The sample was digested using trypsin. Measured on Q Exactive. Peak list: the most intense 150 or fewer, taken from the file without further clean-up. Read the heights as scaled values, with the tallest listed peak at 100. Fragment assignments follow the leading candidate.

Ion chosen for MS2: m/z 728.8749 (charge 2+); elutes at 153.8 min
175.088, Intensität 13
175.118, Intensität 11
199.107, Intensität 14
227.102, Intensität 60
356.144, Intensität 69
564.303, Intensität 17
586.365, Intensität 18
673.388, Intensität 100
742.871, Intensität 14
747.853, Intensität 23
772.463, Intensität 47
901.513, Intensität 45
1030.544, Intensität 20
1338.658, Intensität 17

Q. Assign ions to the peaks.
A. [(175.118, "y1"), (586.365, "y5"), (673.388, "y6"), (772.463, "y7"), (901.513, "y8"), (1030.544, "y9"), (564.303, "y10^2"), (199.107, "internal-PE-CO"), (227.102, "internal-PE"), (356.144, "internal-PEE")]

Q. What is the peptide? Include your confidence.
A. {"(pyro)-QFAPEEVSAQVLR": "99%"}

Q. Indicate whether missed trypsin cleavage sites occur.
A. No, none.

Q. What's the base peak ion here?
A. The m/z 673.388 peak is y6, meaning the last 6 residues (SAQVLR), charge 1+.